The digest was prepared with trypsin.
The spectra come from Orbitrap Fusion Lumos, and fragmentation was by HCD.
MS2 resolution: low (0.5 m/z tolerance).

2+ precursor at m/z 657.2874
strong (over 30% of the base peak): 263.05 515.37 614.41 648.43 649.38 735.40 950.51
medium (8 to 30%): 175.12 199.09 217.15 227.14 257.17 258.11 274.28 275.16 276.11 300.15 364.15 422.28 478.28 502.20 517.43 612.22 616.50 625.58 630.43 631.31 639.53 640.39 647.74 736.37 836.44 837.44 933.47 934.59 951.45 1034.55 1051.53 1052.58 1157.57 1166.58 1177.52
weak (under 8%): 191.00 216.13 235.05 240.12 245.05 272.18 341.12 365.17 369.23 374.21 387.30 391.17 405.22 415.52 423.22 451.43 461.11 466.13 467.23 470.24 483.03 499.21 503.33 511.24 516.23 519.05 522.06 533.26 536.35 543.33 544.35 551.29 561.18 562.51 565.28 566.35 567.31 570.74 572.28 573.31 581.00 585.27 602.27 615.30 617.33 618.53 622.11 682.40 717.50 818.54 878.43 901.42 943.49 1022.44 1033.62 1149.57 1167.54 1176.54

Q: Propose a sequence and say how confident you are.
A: M[Oxidation]DTNTSPEFQK
Estimated confidence: 99%

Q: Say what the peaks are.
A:
* 235.05 = a2
* 245.05 = b2-H2O
* 257.17 = y2-H2O
* 258.11 = y2-NH3
* 263.05 = b2
* 275.16 = y2
* 364.15 = b3
* 365.17 = b3+i
* 405.22 = y3-NH3
* 422.28 = y3
* 423.22 = y3+i
* 461.11 = b4-NH3
* 478.28 = b4
* 517.43 = y9-H2O²⁺
* 533.26 = y4-H2O
* 551.29 = y4
* 561.18 = b5-H2O
* 631.31 = y5-NH3
* 735.40 = y6
* 736.37 = y6+i
* 836.44 = y7
* 837.44 = y7+i
* 933.47 = y8-NH3
* 934.59 = y8-NH3+i
* 950.51 = y8
* 951.45 = y8+i
* 1022.44 = b9-NH3
* 1033.62 = y9-H2O
* 1034.55 = y9-NH3
* 1051.53 = y9
* 1052.58 = y9+i
* 1166.58 = y10

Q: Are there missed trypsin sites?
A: It has none.

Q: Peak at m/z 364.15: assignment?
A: Ion b3 is the peak at m/z 364.15: the first 3 residues (MDT), charge 1+.